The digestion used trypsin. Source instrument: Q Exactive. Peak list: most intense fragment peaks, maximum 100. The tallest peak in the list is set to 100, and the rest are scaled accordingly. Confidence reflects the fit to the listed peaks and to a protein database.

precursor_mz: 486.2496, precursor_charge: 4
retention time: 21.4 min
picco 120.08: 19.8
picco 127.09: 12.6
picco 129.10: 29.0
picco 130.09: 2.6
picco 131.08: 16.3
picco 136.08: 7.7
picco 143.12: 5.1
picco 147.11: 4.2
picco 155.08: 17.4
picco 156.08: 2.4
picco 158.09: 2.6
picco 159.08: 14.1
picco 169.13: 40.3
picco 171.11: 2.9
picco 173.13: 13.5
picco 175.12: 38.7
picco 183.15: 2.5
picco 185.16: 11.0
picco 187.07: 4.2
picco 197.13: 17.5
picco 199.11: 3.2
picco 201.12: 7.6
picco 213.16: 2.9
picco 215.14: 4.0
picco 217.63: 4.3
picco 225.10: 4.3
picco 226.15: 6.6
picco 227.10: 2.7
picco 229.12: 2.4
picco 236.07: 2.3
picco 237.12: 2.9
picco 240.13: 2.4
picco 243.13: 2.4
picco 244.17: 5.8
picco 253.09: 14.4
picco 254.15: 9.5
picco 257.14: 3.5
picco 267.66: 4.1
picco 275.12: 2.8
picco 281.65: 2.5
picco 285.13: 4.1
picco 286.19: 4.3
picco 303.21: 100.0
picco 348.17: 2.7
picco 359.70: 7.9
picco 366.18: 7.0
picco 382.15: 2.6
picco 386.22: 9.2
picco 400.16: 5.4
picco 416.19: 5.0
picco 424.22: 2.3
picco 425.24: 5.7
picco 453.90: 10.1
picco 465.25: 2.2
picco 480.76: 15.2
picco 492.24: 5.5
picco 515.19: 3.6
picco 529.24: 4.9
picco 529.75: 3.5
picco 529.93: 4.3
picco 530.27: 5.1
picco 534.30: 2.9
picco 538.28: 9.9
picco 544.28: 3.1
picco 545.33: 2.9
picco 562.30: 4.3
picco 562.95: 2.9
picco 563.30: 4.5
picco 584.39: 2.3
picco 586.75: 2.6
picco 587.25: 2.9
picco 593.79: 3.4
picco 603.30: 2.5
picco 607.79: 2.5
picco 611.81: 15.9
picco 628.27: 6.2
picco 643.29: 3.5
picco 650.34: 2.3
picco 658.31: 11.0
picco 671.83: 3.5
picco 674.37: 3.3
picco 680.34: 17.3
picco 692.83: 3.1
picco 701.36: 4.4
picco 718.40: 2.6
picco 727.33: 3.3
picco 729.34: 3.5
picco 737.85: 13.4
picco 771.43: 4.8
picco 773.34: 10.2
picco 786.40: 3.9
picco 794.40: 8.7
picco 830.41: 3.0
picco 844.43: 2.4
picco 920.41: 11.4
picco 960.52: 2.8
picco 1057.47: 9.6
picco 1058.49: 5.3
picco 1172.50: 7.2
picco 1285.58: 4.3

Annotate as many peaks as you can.
175.12 y1; 303.21 y2; 718.40 y6; 359.70 y6^2+; 240.13 y6^3+; 424.22 y7^2+; 960.52 y8; 480.76 y8^2+; 538.28 y9^2+; 611.81 y10^2+; 680.34 y11^2+; 453.90 y11^3+; 737.85 y12^2+; 492.24 y12^3+; 794.40 y13^2+; 529.93 y13^3+; 562.95 y14^3+; 159.08 b2; 158.09 y1-NH3; 286.19 y2-NH3; 701.36 y6-NH3; 830.41 y7-NH3; 603.30 y10-NH3^2+; 671.83 y11-NH3^2+; 729.34 y12-NH3^2+; 131.08 a2; 127.09 internal-GP-CO; 155.08 internal-GP; 169.13 internal-PV-CO; 185.16 internal-VI-CO; 187.07 internal-EG; 197.13 internal-PV; 201.12 internal-ID-CO; 213.16 internal-VI; 215.14 internal-IE-CO; 225.10 internal-DH-CO; 229.12 internal-ID; 243.13 internal-IE; 253.09 internal-DH; 254.15 internal-GPV; 257.14 internal-HF-CO; 285.13 internal-HF; 366.18 internal-IDH; 400.16 internal-DHF; 416.19 internal-GSRD; 425.24 internal-PVID; 465.25 internal-VIDH; 515.19 internal-DHFD; 120.08 imm(F); 530.27 y13^3+ isotope

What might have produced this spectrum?
TGPVIDHFDIEGSRDKR [high, 99%]